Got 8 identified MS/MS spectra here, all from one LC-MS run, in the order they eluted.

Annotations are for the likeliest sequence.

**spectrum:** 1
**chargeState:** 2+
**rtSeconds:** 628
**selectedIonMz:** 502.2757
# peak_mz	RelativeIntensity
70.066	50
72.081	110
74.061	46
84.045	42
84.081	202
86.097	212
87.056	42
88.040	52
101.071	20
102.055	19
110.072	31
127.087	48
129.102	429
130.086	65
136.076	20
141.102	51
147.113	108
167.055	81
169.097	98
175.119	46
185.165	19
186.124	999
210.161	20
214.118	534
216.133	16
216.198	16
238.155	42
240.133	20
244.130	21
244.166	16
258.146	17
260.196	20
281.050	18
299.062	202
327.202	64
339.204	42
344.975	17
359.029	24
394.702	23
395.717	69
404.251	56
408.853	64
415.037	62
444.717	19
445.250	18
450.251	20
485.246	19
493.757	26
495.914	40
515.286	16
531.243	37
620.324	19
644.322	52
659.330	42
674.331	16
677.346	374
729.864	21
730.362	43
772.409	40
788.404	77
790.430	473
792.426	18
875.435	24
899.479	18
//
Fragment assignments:
72.08: immonium V
74.06: immonium T
84.05: immonium E-H2O
84.08: immonium K-NH3
86.10: immonium L/I
87.06: a1
88.04: immonium D
102.06: immonium E
129.10: y1-H2O
130.09: y1-NH3
147.11: y1
186.12: a2
214.12: b2
216.13: int DK-CO
244.13: int DK
258.15: y2-H2O
327.20: b3
395.72: y7²⁺
404.25: y3
445.25: y8²⁺
493.76: prec-NH3²⁺
620.32: y5
659.33: y6-H2O
677.35: y6
790.43: y7
Interpretation: NVIGTDKEK (0.99)
Calculated mass: 1002.5346 Da
Mass error: +2.3 ppm
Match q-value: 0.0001
Species: Nasonia vitripennis

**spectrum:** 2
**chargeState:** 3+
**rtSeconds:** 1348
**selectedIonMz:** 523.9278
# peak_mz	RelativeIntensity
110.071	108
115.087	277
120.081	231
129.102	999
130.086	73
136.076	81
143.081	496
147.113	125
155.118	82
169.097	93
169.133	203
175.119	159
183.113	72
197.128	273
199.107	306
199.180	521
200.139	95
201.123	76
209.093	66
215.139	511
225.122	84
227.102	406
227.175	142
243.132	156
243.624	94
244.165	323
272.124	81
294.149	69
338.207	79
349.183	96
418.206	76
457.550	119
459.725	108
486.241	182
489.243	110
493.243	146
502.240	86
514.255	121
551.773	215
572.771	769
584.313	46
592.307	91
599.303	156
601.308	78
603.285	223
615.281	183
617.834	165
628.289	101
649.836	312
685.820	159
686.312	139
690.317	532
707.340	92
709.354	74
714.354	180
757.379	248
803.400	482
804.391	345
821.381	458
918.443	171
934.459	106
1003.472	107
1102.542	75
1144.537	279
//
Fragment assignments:
110.07: immonium H
120.08: immonium F
175.12: y1
183.11: b2-NH3
200.14: b2
243.62: y4²⁺
349.18: y3
457.55: y12³⁺
459.73: y8²⁺
486.24: y4
572.77: y10²⁺
615.28: y5
628.29: y11-H2O²⁺
685.82: y12²⁺
709.35: b7
714.35: y6
918.44: y8
1144.54: y10
Interpretation: KAPEPEGFVEHSSR (0.99)
Calculated mass: 1568.7583 Da
Mass error: +2.1 ppm
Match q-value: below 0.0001
Species: Nasonia vitripennis
Another precursor seems to contribute: AAEPVVEM[Oxidation]KPEEPK/3 at m/z 523.93, with b2 143.08, y1 147.11, y2 244.17, b3 272.12, y5 599.30, y8 1003.47, y9 1102.54

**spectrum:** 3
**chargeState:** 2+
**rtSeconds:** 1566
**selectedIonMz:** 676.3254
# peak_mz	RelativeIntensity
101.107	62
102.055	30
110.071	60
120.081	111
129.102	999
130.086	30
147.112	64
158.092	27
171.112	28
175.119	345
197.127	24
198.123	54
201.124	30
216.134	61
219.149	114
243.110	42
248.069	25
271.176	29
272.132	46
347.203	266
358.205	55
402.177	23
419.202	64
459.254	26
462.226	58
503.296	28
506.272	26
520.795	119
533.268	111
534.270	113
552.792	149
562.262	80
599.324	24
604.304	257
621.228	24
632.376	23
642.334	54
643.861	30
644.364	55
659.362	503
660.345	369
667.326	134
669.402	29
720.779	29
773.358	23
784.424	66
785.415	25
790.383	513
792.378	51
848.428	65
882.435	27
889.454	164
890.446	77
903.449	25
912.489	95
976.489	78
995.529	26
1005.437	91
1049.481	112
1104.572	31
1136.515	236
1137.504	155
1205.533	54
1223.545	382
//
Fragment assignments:
101.11: a1
158.09: y1-NH3
175.12: y1
198.12: b2-H2O
216.13: b2
248.07: int SC[Carbamidomethyl]
347.20: y3
462.23: y4
533.27: y5
534.27: a5
562.26: b5
604.30: y6
773.36: y7-NH3
790.38: y7
889.45: y8
1005.44: b9
1049.48: y9
1136.52: y10
1205.53: y11-H2O
1223.55: y11
Interpretation: KSSC[Carbamidomethyl]VWAADATR (0.99)
Calculated mass: 1350.6350 Da
Mass error: +0.9 ppm
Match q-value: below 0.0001
Species: Nasonia vitripennis

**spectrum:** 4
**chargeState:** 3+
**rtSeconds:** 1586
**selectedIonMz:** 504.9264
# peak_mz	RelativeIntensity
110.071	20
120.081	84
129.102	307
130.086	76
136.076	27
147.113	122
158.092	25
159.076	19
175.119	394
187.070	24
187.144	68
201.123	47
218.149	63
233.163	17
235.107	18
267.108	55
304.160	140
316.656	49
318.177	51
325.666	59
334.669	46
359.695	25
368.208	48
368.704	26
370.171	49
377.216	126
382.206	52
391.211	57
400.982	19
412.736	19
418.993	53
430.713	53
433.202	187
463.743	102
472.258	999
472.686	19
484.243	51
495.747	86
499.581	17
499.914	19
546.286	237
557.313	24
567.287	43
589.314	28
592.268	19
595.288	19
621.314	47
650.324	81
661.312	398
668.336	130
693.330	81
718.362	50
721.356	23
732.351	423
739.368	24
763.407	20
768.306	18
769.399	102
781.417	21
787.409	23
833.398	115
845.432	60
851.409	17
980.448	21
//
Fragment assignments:
110.07: immonium H
158.09: y1-NH3
159.08: int AD-CO
175.12: y1
187.07: int AD
267.11: int HE
304.16: y2
325.67: b6-H2O²⁺
334.67: b6²⁺
382.21: b7-H2O²⁺
391.21: b7²⁺
433.20: y3
484.24: b9²⁺
546.29: y4
567.29: b5
650.32: b6-H2O
661.31: y5
668.34: b6
732.35: y6
763.41: b7-H2O
781.42: b7
845.43: y7
Interpretation: TKHEATIADLEER (0.98)
Calculated mass: 1511.7580 Da
Mass error: -0.4 ppm
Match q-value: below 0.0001

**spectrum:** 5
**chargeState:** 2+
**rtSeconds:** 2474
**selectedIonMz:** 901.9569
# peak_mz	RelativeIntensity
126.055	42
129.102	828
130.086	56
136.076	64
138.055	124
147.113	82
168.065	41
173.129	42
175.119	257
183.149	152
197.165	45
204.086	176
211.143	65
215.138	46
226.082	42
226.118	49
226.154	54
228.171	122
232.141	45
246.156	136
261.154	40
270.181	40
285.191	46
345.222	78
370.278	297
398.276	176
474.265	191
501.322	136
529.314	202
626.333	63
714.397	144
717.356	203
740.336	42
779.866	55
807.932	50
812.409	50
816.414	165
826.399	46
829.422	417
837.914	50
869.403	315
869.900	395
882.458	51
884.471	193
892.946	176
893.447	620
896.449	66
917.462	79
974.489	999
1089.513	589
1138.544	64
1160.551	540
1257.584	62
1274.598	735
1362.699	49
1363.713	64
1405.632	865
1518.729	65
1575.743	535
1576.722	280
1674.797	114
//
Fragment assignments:
175.12: y1
211.14: b2-NH3
228.17: b2
246.16: y2
270.18: int VGI
285.19: b3
345.22: y3
370.28: a4
398.28: b4
474.27: y4
501.32: a5
529.31: b5
626.33: b6-NH3
714.40: b7
717.36: y6
779.87: y15-NH3²⁺
816.41: y7
829.42: b8
837.91: y16²⁺
892.95: prec-H2O²⁺
893.45: prec-NH3²⁺
917.46: y8
974.49: y9
1089.51: y10
1160.55: y11
1257.58: y12-NH3
1274.60: y12
1405.63: y13
1518.73: y14
1575.74: y15
1674.80: y16
Interpretation: KVGIMNADGTVNEEVAR (0.99)
Calculated mass: 1801.8992 Da
Mass error: +0.0 ppm
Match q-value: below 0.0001
Species: Nasonia vitripennis

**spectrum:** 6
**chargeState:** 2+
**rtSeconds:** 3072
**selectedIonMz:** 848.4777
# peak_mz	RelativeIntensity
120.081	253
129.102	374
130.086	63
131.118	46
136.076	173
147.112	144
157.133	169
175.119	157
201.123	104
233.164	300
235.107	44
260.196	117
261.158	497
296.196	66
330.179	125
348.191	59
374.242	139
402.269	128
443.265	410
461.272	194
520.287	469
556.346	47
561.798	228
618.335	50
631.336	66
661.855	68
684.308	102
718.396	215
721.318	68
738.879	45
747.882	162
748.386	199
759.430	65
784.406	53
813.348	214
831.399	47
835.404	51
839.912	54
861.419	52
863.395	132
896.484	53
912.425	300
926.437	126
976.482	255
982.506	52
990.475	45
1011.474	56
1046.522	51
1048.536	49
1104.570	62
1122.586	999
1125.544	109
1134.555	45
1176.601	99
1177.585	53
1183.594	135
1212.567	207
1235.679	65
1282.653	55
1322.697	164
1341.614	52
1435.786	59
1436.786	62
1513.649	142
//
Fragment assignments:
120.08: immonium F
129.10: y1-H2O
130.09: y1-NH3
147.11: y1
201.12: int LS
233.16: a2
260.20: y2
261.16: b2
374.24: b3
402.27: y4
443.27: b4-H2O
461.27: b4
556.35: b5-H2O
561.80: y10²⁺
618.34: y11²⁺
631.34: y6
661.86: y12²⁺
718.40: y13²⁺
721.32: int PEHKND
759.43: y7
896.48: y8
1104.57: y10-H2O
1122.59: y10
1235.68: y11
1322.70: y12
1435.79: y13
1436.79: y13+i
Interpretation: FLLSLPEHKNDAALK (0.99)
Calculated mass: 1694.9356 Da
Mass error: +3.1 ppm
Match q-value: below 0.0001
Species: Nasonia vitripennis

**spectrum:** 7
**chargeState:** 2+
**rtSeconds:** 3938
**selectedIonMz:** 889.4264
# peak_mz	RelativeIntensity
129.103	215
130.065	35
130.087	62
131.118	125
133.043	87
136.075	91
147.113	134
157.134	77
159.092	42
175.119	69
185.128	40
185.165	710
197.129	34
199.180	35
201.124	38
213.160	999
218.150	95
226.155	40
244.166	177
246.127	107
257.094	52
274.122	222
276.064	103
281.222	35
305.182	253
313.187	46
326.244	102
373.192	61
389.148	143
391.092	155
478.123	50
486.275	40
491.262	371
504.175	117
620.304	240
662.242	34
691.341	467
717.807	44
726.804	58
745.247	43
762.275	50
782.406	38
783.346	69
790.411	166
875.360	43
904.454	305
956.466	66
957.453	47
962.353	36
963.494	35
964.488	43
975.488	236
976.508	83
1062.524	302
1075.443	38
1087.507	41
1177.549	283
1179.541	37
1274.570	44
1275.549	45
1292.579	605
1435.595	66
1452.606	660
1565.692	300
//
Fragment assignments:
129.10: y1-H2O
130.09: y1-NH3
133.04: immonium C(cam)
147.11: y1
159.09: immonium W
185.17: a2
201.12: y2-NH3
213.16: b2
218.15: y2
246.13: int IC[Carbamidomethyl]-CO
274.12: int IC[Carbamidomethyl]
276.06: int C[Carbamidomethyl]D
305.18: y3
326.24: b3
373.19: int VIC[Carbamidomethyl]
389.15: int IC[Carbamidomethyl]D
391.09: int C[Carbamidomethyl]DD
478.12: int C[Carbamidomethyl]DDS
486.28: b4
491.26: y4
504.18: int IC[Carbamidomethyl]DD
620.30: y5
691.34: y6
717.81: y13-H2O²⁺
726.80: y13²⁺
783.35: y14²⁺
790.41: y7
904.45: y8
975.49: y9
1062.52: y10
1087.51: b10
1177.55: y11
1274.57: y12-H2O
1275.55: y12-NH3
1292.58: y12
1452.61: y13
1565.69: y14
Interpretation: LVIC[Carbamidomethyl]DDSANVAEWSAK (0.99)
Calculated mass: 1776.8352 Da
Mass error: +1.7 ppm
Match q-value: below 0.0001
Species: Nasonia vitripennis

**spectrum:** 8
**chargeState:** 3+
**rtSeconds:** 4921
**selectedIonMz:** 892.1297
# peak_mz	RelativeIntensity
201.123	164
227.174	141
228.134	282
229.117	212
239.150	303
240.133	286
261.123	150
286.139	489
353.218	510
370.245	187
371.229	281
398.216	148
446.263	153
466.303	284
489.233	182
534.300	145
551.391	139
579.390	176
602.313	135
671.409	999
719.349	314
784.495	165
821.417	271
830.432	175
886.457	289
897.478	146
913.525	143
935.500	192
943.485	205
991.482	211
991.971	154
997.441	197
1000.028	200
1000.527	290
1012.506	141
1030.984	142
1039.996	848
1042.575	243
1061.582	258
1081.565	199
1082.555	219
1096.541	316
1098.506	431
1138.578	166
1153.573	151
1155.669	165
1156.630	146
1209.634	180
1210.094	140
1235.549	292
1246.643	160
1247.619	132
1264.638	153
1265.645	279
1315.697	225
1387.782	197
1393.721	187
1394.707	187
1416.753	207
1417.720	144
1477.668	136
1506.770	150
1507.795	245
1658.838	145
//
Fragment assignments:
201.12: a2
229.12: b2
286.14: b3
353.22: int KEL-H2O
371.23: int KEL
446.26: y4
671.41: y6
784.50: y7
821.42: y14-NH3²⁺
886.46: y15²⁺
913.53: y8
943.49: y16²⁺
1000.03: y17²⁺
1000.53: y17²⁺+i
1042.58: y9
1081.57: y18²⁺
1138.58: y19²⁺
1155.67: y10
1264.64: b22²⁺
1315.70: y11
1416.75: y12
1658.84: y14
Interpretation: LDGINYLNINQTC[Carbamidomethyl]LEEIPKELGK (0.99)
Calculated mass: 2673.3684 Da
Mass error: -0.4 ppm
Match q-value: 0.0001
Species: Nasonia vitripennis

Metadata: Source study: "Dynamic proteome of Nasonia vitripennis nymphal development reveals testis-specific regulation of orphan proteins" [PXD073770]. The biological material was derived from Nasonia vitripennis. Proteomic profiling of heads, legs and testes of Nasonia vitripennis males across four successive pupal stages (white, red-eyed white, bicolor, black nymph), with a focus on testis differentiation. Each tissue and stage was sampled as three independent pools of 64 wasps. The digestion used trypsin. The data come from Q Exactive HF.